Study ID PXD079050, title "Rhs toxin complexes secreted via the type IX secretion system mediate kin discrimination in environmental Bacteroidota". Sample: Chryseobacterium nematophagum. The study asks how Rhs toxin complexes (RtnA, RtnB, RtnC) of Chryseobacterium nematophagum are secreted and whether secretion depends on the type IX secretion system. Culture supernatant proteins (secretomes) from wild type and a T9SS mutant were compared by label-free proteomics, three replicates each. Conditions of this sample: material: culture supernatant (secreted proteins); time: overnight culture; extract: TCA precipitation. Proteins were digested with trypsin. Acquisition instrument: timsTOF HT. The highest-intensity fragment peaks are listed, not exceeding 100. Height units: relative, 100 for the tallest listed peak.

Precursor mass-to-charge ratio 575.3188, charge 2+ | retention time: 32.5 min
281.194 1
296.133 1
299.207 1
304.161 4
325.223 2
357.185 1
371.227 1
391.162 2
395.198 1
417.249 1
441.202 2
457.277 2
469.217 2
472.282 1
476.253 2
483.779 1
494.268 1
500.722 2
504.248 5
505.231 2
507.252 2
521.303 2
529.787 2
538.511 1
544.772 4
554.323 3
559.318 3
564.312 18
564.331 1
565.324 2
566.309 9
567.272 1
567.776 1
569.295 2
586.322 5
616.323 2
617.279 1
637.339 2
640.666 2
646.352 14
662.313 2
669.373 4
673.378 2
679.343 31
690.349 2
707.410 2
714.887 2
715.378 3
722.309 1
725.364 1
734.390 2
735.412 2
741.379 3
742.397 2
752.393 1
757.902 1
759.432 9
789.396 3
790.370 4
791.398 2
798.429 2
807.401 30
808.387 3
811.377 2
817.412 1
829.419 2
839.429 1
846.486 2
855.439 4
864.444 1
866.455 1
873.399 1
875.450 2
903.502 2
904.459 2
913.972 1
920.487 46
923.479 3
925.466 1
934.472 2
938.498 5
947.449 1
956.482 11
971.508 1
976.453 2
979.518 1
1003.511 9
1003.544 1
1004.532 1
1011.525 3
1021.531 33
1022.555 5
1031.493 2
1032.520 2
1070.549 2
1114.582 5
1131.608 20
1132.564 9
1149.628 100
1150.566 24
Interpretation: KTLQDFIER
ID confidence: secure
Modified residues: none
Chemical formula: C51H84N14O16
Calculated monoisotopic mass: 1148.6190 Da
Mass error: +3.5 ppm
Matched intensity: 58%
Bond coverage: 7 of 8
Neutral mass: 1148.623 Da
Annotation: 1149.628: p; 920.487: y7; 1021.531: y8; 679.343: y5; 807.401: y6; 564.312: y4; 1003.511: y8-H2O; 566.309: p-H2O++; 586.322: b5; 504.248: internal LQDF; 790.370: y6-NH3; 304.161: y2; 789.396: y6-H2O; 715.378: b6-H2O; 569.295: b5-NH3; 391.162: internal QDF; 846.486: b7; 505.231: internal DFIE; 325.223: b3-H2O; 662.313: y5-NH3; 417.249: y3; 395.198: y6-H2O++